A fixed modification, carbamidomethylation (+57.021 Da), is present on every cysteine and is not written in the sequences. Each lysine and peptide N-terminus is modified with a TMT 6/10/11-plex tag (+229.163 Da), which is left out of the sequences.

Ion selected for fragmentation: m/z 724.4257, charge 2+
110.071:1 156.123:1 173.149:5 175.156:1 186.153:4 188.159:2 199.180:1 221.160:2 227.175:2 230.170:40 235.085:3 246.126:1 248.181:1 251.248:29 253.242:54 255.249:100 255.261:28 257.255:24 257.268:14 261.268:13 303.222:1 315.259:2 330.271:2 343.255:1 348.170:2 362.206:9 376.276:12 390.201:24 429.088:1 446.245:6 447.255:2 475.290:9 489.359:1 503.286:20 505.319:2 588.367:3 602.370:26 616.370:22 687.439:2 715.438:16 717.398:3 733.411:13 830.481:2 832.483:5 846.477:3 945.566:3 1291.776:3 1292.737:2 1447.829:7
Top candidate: CIIVMPEK
Conf.: high
Modified residues: only the fixed ones | Elemental formula: C59[13C]8H116N12[15N]2O16S2 | Share of listed intensity explained: 39% | Source protein: Cystathionine beta-synthase (A0A3Q2D3F5) | Residues: 189-196 | Protein's organism: Cyprinodon variegatus | Observed mass: 1446.837 Da | Order not shown by the fragments: none
What each peak is:
m/z 230.170: whole tag
m/z 362.206: a1
m/z 376.276: y1
m/z 390.201: b1
m/z 475.290: a2
m/z 503.286: b2
m/z 505.319: y2
m/z 602.370: y3
m/z 616.370: b3
m/z 687.439: a4
m/z 715.438: b4
m/z 733.411: y4
m/z 832.483: y5
m/z 846.477: b5
m/z 945.566: y6

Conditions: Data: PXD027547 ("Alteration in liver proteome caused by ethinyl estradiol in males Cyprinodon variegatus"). Biological source: Cyprinodon variegatus. enzyme=trypsin. The peptides were measured on LTQ Orbitrap Elite.